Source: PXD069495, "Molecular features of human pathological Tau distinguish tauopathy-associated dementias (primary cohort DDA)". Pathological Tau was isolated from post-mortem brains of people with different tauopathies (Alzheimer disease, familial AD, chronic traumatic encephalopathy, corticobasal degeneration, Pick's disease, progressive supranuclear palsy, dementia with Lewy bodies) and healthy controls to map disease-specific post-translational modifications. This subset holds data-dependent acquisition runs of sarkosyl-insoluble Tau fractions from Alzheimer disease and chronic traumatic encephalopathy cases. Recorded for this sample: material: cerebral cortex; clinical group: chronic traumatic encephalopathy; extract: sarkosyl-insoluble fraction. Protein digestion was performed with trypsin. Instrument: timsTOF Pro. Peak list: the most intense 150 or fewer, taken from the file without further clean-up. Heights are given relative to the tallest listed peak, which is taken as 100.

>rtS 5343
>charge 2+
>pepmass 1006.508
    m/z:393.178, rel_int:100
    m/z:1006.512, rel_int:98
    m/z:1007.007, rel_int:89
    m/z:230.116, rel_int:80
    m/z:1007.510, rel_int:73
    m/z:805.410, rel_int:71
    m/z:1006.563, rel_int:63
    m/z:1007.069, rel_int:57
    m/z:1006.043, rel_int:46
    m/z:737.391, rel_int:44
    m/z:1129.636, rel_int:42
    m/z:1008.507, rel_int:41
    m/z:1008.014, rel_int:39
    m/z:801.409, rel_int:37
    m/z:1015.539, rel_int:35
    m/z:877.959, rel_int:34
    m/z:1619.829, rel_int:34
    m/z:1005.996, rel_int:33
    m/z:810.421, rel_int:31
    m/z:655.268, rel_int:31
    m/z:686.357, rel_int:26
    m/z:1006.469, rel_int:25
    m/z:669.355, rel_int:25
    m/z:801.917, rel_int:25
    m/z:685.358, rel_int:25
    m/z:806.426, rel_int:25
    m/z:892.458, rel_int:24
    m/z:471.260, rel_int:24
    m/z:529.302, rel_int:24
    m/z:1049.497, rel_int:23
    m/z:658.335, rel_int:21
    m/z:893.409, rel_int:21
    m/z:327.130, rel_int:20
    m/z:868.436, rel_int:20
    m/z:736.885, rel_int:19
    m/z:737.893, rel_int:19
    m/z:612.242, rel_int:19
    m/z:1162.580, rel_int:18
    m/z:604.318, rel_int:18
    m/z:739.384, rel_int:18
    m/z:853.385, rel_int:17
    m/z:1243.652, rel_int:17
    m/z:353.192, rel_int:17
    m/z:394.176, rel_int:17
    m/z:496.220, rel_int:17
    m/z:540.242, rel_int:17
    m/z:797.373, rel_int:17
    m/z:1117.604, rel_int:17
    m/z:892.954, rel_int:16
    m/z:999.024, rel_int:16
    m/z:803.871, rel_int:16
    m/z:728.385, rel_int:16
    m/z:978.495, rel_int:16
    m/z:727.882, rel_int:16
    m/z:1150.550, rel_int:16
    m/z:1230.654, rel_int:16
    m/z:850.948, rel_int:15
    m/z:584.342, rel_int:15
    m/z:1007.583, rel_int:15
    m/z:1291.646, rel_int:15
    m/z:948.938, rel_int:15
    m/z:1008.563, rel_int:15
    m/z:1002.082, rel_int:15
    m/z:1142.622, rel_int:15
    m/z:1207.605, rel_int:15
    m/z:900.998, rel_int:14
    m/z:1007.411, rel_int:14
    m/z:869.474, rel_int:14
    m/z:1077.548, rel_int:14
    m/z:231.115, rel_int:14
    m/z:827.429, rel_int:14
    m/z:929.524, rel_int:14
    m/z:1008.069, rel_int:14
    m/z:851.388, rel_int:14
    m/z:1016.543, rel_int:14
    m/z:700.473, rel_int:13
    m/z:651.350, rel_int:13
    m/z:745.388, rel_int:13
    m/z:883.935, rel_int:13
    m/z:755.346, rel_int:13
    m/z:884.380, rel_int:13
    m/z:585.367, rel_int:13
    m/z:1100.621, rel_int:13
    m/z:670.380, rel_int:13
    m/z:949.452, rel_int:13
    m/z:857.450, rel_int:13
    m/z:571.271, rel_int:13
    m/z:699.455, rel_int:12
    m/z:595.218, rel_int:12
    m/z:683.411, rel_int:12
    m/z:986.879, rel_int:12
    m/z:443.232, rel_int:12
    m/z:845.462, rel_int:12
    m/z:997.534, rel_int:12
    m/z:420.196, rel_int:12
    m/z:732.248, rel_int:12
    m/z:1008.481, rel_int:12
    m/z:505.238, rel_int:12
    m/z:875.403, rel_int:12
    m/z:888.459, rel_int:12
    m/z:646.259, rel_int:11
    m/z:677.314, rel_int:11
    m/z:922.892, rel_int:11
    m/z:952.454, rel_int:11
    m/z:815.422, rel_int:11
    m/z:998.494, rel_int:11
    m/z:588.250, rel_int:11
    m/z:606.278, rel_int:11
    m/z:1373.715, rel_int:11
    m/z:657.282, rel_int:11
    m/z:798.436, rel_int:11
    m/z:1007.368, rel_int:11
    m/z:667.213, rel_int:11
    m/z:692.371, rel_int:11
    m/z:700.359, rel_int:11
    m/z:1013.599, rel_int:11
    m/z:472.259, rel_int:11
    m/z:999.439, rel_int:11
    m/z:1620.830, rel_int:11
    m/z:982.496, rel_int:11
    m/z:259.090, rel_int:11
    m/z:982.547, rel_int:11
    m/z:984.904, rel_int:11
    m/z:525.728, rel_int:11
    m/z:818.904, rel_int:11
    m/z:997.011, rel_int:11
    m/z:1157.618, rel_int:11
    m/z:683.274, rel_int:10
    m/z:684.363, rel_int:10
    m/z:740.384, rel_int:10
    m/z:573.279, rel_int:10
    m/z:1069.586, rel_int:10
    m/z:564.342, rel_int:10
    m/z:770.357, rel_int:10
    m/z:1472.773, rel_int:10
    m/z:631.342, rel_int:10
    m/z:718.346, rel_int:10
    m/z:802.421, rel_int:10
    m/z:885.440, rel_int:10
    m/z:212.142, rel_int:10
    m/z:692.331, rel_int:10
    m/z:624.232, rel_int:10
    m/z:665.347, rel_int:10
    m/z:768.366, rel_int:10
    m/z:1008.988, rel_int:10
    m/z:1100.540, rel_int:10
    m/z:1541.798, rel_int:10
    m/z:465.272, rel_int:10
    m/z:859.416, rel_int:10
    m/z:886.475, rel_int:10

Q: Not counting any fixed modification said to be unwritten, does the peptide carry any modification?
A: No, nothing to report.

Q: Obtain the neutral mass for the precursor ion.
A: Using (m/z − 1.00728) × 2, the mass is 2011.001 Da.

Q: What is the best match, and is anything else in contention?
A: KLGTEEFPLIDQTFYPN - 0.99

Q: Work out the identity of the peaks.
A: 230.12: y2; 393.18: y3; 529.30: b5; 540.24: y4; 658.34: b6; 686.36: b12 2+; 727.88: b13-H2O 2+; 728.39: b13-NH3 2+; 736.89: b13 2+; 801.41: b14-H2O 2+; 801.92: b14-H2O 2+ iso1; 802.42: b14-H2O 2+ iso2; 805.41: b7; 810.42: b14 2+; 884.38: y7; 885.44: b8-NH3; 997.53: b9-H2O; 1006.51: precursor 2+; 1007.01: precursor 2+ iso1; 1015.54: b9; 1016.54: b9 iso1; 1207.61: y10; 1243.65: b11; 1472.77: b13; 1619.83: b14; 1620.83: b14 iso1

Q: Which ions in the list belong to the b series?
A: b5, b6, b7, b9, b11, b12, b13 and b14.

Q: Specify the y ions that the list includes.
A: y2, y3, y4, y7 and y10.